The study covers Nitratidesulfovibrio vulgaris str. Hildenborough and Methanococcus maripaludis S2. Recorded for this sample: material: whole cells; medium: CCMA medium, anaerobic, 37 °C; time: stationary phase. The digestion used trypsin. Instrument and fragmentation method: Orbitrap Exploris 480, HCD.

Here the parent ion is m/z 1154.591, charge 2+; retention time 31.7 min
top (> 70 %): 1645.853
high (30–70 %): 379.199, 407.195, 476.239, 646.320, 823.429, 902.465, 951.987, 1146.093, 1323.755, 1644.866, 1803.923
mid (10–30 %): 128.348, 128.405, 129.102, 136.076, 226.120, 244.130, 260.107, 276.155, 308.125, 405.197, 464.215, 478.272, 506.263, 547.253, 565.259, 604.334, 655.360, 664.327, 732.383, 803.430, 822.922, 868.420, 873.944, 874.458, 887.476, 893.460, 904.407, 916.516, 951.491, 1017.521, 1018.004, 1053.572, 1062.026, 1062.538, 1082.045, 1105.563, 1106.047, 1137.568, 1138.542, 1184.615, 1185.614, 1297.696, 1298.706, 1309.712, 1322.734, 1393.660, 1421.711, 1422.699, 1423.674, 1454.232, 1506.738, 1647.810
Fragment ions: 276.16 = y2 | 405.20 = y3 | 476.24 = y4 | 604.33 = y5 | 732.38 = y6 | 803.43 = y7 | 916.52 = y8 | 1053.57 = y9 | 1184.62 = y10 | 1297.70 = y11 | 1644.87 = y14 | 822.92 = y14^2+ | 951.49 = y17^2+ | 244.13 = b3 | 407.20 = b4 | 506.26 = b5 | 664.33 = b7 | 129.10 = y1-H2O | 893.46 = y16-NH3^2+ | 226.12 = b3-H2O | 646.32 = b7-H2O | 379.20 = a4 | 1146.09 = parent-NH3^2+ | 308.13 = internal SGY | 136.08 = imm(Y) | 1185.61 = y10 iso1 | 1298.71 = y11 iso1
Sequence: VSGYVGTPSYLMHLAQKAEEK
Estimated confidence: high, 99%
Runners-up: nothing close
Molecular formula: C103H162N26O32S | Calculated mass: 2307.1569 Da | Explained intensity: 46% | Backbone bonds with an ion: 14 of 20 | Protein match: Phenylacetate-coenzyme A ligase, putative (DVU_3253, Q726B2) | Residues: 180-200 | Taxon: Nitratidesulfovibrio vulgaris | Precursor neutral mass: 2307.167 Da | Order not shown by the fragments: V1-G3, G6-T7, P8-Y10, E20-K21